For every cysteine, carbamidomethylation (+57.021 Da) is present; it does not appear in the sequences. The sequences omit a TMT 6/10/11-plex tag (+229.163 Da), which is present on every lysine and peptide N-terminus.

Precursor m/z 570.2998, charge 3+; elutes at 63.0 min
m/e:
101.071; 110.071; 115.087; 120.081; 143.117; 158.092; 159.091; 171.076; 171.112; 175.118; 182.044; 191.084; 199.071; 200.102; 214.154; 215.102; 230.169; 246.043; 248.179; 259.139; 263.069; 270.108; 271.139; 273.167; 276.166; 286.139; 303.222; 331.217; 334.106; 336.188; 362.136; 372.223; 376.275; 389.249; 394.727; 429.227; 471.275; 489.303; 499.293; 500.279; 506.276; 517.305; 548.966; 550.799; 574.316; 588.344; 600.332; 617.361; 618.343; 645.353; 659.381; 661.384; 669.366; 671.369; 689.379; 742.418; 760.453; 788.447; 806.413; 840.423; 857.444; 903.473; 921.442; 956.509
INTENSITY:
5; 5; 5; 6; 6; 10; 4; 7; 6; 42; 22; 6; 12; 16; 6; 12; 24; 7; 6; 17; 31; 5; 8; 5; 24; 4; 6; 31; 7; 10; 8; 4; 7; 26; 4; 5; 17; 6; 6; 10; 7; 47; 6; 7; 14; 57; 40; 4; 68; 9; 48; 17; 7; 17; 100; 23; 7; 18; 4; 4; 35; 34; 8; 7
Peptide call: TWTAVDM[Oxidation]AAQITR (secure)
PTMs: oxidation on M7
Chemical formula: C71[13C]4H122N19[15N]O23S
Calculated monoisotopic mass: 1707.8817 Da
Mass error: -2.4 ppm
Intensity explained: 77%
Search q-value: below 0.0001
Measured neutral mass: 1707.878 Da
Order not shown by the fragments: W2-T3, A9-Q10
Annotated peaks: 101.071 is imm(Q), 143.117 is int AV-28, 158.092 is y1-17, 159.091 is imm(W), 171.112 is int AV, 175.118 is y1, 200.102 is int AQ, 215.102 is int VD, 230.169 is whole tag, 259.139 is y2-17, 263.069 is int DM[Oxidation], 271.139 is int AAQ, 276.166 is y2, 286.139 is int AVD, 303.222 is a1, 331.217 is b1, 334.106 is int DM[Oxidation]A, 362.136 is int VDM[Oxidation], 372.223 is y3-17, 389.249 is y3, 489.303 is a2, 499.293 is y4-18, 500.279 is y4-17, 548.966 is precursor-64^3, 588.344 is y5, 600.332 is b3-18, 618.343 is b3, 659.381 is y6, 661.384 is a4, 671.369 is b4-18, 689.379 is b4, 742.418 is y7-64, 760.453 is a5, 788.447 is b5, 806.413 is y7, 857.444 is y8-64, 903.473 is b6, 921.442 is y8, 956.509 is y9-64

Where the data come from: Source species: Mus musculus. Affinity purification of biotin-tagged PI3K p110δ from primary mouse CD4+ T cells, compared with control purifications from BirA-only mice, identifies the p110δ interactome. Purifications from unstimulated and TCR-stimulated cells were compared, and the interactome of naïve CD4+ T cells was compared with that of IL-2-expanded T cell blasts. Three independent experiments were TMT10plex-labelled and pooled. Sample conditions: material: CD4+ T cell blasts; extract: streptavidin affinity purification; mixed: p110δ-AviTag vs control pull-down, unstimulated vs TCR-stimulated. Proteins were proteolysed with trypsin. MS2 spectra: HCD, acquired on Q Exactive Plus.